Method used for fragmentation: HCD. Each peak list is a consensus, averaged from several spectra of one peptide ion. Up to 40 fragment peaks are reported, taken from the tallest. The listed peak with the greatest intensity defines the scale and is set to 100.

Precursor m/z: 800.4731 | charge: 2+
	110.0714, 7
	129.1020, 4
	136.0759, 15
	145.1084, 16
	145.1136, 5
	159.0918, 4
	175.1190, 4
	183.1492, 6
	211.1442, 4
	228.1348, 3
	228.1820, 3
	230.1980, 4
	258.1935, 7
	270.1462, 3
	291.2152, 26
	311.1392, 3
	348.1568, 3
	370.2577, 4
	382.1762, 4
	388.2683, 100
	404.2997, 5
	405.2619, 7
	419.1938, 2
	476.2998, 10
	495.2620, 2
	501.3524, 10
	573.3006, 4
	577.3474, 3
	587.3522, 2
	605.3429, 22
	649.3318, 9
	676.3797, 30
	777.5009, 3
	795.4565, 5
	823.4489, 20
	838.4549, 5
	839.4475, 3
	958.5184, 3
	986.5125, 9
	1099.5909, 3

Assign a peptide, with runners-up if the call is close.
#1 [iTRAQ4plex]-IFAEAFYIIPK[iTRAQ4plex]	confident

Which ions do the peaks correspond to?
136.08: Y immonium
145.11: tag ion
183.15: IP-CO internal
211.14: IP internal
230.20: a(1)
258.19: b(1)
291.22: y(1)
311.14: FY internal
348.16: FAE internal
370.26: y(2)-H2O
382.18: AFY internal
388.27: y(2)
405.26: b(2)
419.19: FAEA internal
476.30: b(3)
495.26: AFYI internal
501.35: y(3)
577.35: a(4)
605.34: b(4)
676.38: b(5)
777.50: y(5)
795.46: a(6)
823.45: b(6)
958.52: a(7)
986.51: b(7)
1099.59: b(8)